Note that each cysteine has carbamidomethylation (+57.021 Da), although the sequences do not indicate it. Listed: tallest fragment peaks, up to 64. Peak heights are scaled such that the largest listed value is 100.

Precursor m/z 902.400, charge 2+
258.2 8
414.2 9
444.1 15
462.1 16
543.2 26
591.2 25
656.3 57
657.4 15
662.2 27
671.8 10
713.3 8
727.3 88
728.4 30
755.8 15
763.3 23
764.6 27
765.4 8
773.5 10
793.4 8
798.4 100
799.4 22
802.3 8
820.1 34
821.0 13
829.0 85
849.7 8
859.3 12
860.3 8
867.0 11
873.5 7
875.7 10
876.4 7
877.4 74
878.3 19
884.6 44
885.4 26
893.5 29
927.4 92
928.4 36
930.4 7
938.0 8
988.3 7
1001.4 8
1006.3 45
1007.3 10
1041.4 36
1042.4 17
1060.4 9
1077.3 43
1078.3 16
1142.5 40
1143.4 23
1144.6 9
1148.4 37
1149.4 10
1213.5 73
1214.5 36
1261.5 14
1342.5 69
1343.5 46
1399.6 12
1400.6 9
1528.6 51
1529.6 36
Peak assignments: {"462.1": "y4", "591.2": "y5", "662.2": "y6", "763.3": "y7", "877.4": "y8", "1006.3": "y9", "1077.3": "y10", "1148.4": "y11", "1261.5": "y12", "414.2": "b3", "543.2": "b4", "656.3": "b5", "727.3": "b6", "798.4": "b7", "927.4": "b8", "1041.4": "b9", "1142.5": "b10", "1213.5": "b11", "1342.5": "b12", "671.8": "b12^2", "1399.6": "b13", "1528.6": "b14", "829.0": "b15^2", "444.1": "y4-H2O", "859.3": "y8-H2O", "988.3": "y9-H2O", "1060.4": "y10-NH3", "893.5": "precursor-H2O^2", "657.4": "b5 13C", "728.4": "b6 13C", "799.4": "b7 13C", "878.3": "y8 13C", "928.4": "b8 13C", "1007.3": "y9 13C", "1042.4": "b9 13C", "1078.3": "y10 13C", "1143.4": "b10 13C", "1149.4": "y11 13C", "1214.5": "b11 13C", "1343.5": "b12 13C", "1400.6": "b13 13C", "1529.6": "b14 13C"}
What it could be:
- RQEELAAENTAEGEQE (99%)
Calculated monoisotopic mass: 1802.7919 Da
Matched intensity: 83%
Backbone bonds with an ion: 13 of 15
Order not shown by the fragments: R1-E3

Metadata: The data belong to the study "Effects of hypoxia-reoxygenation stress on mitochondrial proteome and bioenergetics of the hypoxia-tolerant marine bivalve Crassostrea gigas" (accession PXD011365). Species of origin: Magallana gigas. Recorded for this sample: material: gill mitochondria; extract: phosphoprotein-enriched mitochondrial proteins. Digestion protease: trypsin. Fragment tolerance: 0.5 m/z.